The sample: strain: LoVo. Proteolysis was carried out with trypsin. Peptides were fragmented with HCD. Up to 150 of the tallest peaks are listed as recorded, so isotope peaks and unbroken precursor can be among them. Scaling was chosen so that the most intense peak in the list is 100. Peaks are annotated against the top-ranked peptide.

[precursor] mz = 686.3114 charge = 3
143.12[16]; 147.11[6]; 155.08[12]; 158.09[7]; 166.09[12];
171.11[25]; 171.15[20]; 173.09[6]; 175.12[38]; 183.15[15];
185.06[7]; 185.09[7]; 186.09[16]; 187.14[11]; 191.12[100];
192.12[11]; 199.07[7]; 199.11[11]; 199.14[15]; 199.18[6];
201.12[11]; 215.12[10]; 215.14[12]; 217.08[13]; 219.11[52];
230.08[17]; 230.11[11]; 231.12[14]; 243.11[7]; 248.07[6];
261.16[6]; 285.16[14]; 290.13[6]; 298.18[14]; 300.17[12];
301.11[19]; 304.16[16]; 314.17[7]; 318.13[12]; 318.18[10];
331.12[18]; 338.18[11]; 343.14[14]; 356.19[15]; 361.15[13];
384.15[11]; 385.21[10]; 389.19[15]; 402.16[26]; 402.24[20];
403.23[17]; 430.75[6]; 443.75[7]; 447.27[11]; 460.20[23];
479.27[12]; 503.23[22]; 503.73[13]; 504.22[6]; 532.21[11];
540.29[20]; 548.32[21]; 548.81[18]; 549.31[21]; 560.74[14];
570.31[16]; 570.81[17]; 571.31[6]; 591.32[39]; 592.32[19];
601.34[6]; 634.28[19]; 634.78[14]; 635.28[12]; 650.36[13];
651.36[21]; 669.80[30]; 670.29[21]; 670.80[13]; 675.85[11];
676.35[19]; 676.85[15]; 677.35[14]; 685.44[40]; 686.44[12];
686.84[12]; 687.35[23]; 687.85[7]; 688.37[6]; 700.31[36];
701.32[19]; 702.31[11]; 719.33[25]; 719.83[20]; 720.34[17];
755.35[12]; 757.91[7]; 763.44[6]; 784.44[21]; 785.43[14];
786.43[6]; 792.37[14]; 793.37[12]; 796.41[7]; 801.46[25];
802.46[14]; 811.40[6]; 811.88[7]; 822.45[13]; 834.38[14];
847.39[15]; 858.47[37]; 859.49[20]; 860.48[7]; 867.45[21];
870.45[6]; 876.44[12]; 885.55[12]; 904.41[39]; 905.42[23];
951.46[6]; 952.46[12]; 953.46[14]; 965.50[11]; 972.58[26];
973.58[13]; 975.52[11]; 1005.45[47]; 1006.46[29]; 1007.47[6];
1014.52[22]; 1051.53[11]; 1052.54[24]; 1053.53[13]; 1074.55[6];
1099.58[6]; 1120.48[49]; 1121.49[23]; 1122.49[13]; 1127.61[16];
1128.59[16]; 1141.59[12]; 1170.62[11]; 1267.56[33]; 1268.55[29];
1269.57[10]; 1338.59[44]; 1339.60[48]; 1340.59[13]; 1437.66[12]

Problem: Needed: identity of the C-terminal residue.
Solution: Arginine, symbol R.

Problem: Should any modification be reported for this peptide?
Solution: The answer is yes: carbamidomethylation on C14.

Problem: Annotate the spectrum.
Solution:
| m/z | ion |
|---|---|
| 175.12 | y1 +R |
| 304.16 | y2 +E |
| 403.23 | y3 +V |
| 540.29 | y4 +H |
| 700.31 | y5 +C[+57.0215] |
| 847.39 | y6 +F |
| 904.41 | y7 +G |
| 1005.45 | y8 +T |
| 503.23 | y8^2+ |
| 1120.48 | y9 +D |
| 560.74 | y9^2+ |
| 1267.56 | y10 +F |
| 634.28 | y10^2+ |
| 1338.59 | y11 +A |
| 669.80 | y11^2+ |
| 1437.66 | y12 +V |
| 811.88 | y14^2+ +NA |
| 219.11 | b2 +AF |
| 719.33 | b7 |
| 158.09 | y1-NH3 |
| 532.21 | b5-NH3 |
| 702.31 | b7-NH3 |
| 1339.60 | b13-H2O |
| 191.12 | a2 |
| 285.16 | internal NAV |
| 301.11 | internal DNA |
| 318.18 | internal VAF |
| 331.12 | internal TDN |
| 356.19 | internal NAVA |
| 402.16 | internal TDNA |
| 192.12 | a2 M+1 |
| 503.73 | y8^2+ M+1 |
| 634.78 | y10^2+ M+1 |
| 635.28 | y10^2+ M+2 |
| 701.32 | y5 M+1 |
| 1006.46 | y8 M+1 |
| 1007.47 | y8 M+2 |
| 1121.49 | y9 M+1 |
| 1122.49 | y9 M+2 |
| 1268.55 | y10 M+1 |
| 1340.59 | b13-H2O M+1 |

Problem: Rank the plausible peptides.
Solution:
1. AFTDNAVAFDTGFC[+57.0215]HVER: very strong, 99%

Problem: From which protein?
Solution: DNA repair endonuclease XPF (ERCC4, Q92889), residues 163 to 180.

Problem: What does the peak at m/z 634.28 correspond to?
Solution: What appears at m/z 634.28 is y10^2+, namely the last 10 residues (FDTGFCHVER), charge 2+.